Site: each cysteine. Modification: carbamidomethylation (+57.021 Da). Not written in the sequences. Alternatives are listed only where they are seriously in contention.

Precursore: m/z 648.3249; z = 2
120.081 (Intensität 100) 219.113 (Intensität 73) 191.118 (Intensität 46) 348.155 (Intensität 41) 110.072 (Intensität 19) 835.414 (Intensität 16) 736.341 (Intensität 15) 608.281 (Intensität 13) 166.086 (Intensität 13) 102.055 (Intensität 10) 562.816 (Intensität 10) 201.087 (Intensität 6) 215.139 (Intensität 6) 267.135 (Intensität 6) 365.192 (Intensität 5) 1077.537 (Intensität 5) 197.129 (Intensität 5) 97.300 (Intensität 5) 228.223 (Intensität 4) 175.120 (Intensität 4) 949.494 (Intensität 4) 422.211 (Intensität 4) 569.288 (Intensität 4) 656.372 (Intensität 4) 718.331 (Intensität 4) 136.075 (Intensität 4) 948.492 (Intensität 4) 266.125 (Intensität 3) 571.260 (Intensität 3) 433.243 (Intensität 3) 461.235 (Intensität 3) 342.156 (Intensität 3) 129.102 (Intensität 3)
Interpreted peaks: 120.081 immonium F; 219.113 b2; 191.118 a2; 348.155 b3; 110.072 immonium H; 835.414 y8; 736.341 y7; 608.281 y5; 166.086 y1; 102.055 immonium E; 201.087 AE internal; 267.135 y2; 365.192 VGAH internal; 1077.537 y10; 949.494 y9 isotope; 718.331 y7-H2O; 948.492 y9; 266.125 GAH internal; 433.243 a4; 461.235 b4; 342.156 HGF internal
Putative peptide: FAEIVGAHGFTF (prob. 99%)
Modifications: none; Elemental formula: C63H86N14O16; Calculated mass: 1294.6346 Da; Backbone bonds with an ion: 7 of 11; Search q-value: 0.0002; Protein: Biotin carboxylase (CCNA_01961, A0A0H3CAS3); Taxon: Caulobacter vibrioides; Peptide ends: one end was not made by the enzyme; Residues whose order the peaks leave open: F1-A2, G6-A7, H8-F10

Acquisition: Sample organism: Caulobacter vibrioides. The sample: strain: NA1000 derivative; material: cells; extract: anti-FLAG co-immunoprecipitation after formaldehyde crosslinking. Digested with trypsin. Mass spectrometer Q Exactive Plus, fragmentation HCD.